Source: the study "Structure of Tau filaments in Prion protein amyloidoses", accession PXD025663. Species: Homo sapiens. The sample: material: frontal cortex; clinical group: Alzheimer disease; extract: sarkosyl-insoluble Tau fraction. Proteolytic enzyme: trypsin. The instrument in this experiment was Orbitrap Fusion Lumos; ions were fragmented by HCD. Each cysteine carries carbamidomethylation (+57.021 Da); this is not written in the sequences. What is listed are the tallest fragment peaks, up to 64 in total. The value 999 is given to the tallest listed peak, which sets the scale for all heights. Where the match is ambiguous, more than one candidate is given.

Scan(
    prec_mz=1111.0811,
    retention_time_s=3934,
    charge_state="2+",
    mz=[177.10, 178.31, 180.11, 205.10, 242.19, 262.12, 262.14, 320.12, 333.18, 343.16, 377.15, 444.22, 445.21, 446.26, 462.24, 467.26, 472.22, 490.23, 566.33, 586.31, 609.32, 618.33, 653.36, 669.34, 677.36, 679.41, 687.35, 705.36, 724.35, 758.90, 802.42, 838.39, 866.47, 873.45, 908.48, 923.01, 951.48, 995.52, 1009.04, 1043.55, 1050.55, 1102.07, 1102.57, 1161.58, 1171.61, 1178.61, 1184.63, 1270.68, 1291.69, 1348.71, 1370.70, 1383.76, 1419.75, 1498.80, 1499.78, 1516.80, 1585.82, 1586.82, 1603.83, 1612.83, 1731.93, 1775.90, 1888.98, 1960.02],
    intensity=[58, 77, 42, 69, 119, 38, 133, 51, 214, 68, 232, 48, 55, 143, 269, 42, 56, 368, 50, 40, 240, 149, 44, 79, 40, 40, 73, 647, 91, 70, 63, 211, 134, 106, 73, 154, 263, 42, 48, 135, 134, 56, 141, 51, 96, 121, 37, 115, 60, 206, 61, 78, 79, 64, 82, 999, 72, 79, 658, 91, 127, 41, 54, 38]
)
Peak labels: y2 (262.14) | y3 (333.18) | y4 (446.26) | y5 (609.32) | y6 (724.35) | y7 (838.39) | y8 (951.48) | y9 (1050.55) | y10 (1178.61) | y11 (1291.69) | y12 (1348.71) | y13 (1419.75) | y14 (1516.80) | y14++ (758.90) | y15 (1603.83) | y16 (1731.93) | y16++ (866.47) | y17++ (923.01) | y19++ (1009.04) | b2 (205.10) | b3 (262.12) | b4 (377.15) | b5 (490.23) | b6 (618.33) | b7 (705.36) | b8 (802.42) | b9 (873.45) | b11 (1043.55) | b12 (1171.61) | b12++ (586.31) | b13 (1270.68) | b14 (1383.76) | b16 (1612.83) | b17 (1775.90) | b18 (1888.98) | b19 (1960.02) | y10-NH3 (1161.58) | y14-H2O (1498.80) | y14-NH3 (1499.78) | y15-H2O (1585.82) | y15-NH3 (1586.82) | b5-H2O (472.22) | b7-H2O (687.35) | a2 (177.10) | a5 (462.24) | a7 (677.36) | prec-H2O++ (1102.07) | prec-NH3++ (1102.57) | LK internal (242.19) | FGD internal (320.12) | LND internal (343.16) | PAGLQ internal (467.26) | PAGLQV internal (566.33)
Possible identities:
1) GFGDLKSPAGLQVLNDYLADK | 99%
PTMs: none; Formula: C100H157N25O32; Theoretical neutral mass: 2220.1426 Da; Error: +2.2 ppm; Source protein: Elongation factor 1-beta (EEF1B2, P24534)